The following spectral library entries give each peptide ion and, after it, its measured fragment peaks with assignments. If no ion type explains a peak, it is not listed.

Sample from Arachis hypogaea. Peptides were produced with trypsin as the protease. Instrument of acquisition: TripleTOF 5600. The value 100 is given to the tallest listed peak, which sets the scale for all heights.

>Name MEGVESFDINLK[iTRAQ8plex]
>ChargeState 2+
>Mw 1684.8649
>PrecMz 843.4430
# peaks
233.095|24 = a2;
261.086|52 = b2;
318.108|24 = b3;
350.137|16 = int. SFD;
389.189|37 = a4;
417.181|24 = b4;
451.319|100 = y1;
564.407|16 = y2;
678.447|58 = y3;
791.541|31 = y4;
895.359|23 = b8;
906.562|64 = y5;
1140.657|40 = y7
How sure: firm

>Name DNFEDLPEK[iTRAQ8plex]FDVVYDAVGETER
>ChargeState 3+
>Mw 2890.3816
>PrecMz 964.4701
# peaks
136.074|17 = Y immonium;
175.117|40 = y1;
202.079|14 = a2;
212.066|10 = b2-H2O;
213.049|11 = b2-NH3;
230.076|100 = b2;
231.099|10 = int. ET;
277.119|19 = int. FE;
305.212|12 = intact tag;
360.119|11 = b3-NH3;
374.136|11 = int. FED-H2O;
377.147|24 = b3;
392.144|40 = int. FED;
405.207|12 = y3;
506.195|10 = b4;
591.272|44 = y5;
621.215|14 = b5;
690.355|19 = y6;
761.374|100 = y7;
876.391|23 = y8;
1039.458|64 = y9;
1079.558|21 = y16++;
1138.557|32 = y10;
1237.620|30 = y11;
1352.655|24 = y12
How sure: firm

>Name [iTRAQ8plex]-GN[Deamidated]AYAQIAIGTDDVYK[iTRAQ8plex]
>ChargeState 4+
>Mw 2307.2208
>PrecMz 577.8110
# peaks
136.075|95 = Y immonium;
200.100|7 = int. AQ;
305.213|17 = intact tag;
332.109|10 = int. TDD;
362.230|14 = b1;
451.315|100 = y1;
477.259|56 = b2;
520.292|6 = a3;
548.297|62 = b3;
614.383|78 = y2;
711.360|50 = b4;
713.437|5 = y3;
754.404|6 = a5;
782.394|27 = b5;
799.432|9 = y12++;
910.450|64 = b6;
1023.541|14 = b7;
1094.578|18 = b8;
1101.557|8 = y7;
1207.638|5 = b9
How sure: firm